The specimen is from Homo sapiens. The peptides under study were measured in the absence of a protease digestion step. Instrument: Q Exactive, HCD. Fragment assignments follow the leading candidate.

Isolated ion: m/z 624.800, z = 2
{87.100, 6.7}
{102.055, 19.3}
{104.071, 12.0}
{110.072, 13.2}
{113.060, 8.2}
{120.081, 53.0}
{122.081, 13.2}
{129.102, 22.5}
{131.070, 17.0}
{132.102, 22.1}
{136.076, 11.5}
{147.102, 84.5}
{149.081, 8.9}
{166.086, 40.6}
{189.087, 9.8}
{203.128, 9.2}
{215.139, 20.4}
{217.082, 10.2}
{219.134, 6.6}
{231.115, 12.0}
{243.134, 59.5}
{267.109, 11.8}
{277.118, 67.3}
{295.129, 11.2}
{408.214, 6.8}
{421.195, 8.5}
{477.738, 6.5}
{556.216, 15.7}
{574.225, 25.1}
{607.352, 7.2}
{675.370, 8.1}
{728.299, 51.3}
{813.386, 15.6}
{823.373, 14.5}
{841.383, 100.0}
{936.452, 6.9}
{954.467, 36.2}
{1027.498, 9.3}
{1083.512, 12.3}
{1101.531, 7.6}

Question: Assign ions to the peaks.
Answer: 166.09: y1 | 295.13: y2 | 408.21: y3 | 675.37: y6 | 267.11: b2 | 574.23: b5 | 728.30: b7 | 841.38: b8 | 421.20: b8++ | 954.47: b9 | 477.74: b9++ | 1083.51: b10 | 277.12: y2-H2O | 556.22: b5-H2O | 823.37: b8-H2O | 936.45: b9-H2O | 813.39: a8 | 215.14: internal LE-CO | 243.13: internal LE | 102.06: immonium E | 110.07: immonium H | 120.08: immonium F | 136.08: immonium Y

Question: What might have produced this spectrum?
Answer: HEYGSPGILEF
Chance of being right: 99%
Alternative assignments: none found

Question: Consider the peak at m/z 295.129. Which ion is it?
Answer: Assignment for m/z 295.129: y2, i.e. the last 2 residues (EF), charge 1+.

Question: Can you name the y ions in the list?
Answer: y1, y2, y3 and y6.